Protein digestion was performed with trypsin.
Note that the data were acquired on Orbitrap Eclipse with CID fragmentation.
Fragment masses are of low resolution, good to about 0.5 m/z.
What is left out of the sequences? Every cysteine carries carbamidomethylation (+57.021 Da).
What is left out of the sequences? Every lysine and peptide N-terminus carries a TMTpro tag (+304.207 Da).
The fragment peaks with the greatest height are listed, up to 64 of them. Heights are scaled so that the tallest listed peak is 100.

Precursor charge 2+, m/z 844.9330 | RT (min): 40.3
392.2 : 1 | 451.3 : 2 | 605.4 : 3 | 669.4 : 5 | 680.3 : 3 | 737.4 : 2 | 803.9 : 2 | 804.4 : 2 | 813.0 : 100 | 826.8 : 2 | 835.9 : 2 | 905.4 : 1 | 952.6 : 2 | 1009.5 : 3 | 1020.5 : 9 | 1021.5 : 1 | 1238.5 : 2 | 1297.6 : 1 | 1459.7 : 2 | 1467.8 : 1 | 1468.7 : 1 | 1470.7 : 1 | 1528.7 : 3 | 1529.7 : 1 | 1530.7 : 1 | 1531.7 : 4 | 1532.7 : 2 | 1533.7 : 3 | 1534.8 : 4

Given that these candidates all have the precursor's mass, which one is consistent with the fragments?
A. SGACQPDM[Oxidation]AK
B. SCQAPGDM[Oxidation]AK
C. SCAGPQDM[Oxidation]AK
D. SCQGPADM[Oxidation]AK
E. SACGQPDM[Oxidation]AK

The answer is D, SCQGPADM[Oxidation]AK.

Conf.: 0.99
Peaks accounted for: [(392.2, "b1"), (451.3, "y1"), (669.4, "y3"), (680.3, "b3"), (737.4, "b4"), (905.4, "b6"), (1009.5, "y7"), (1020.5, "b7"), (1021.5, "b7 iso1"), (1238.5, "b9")]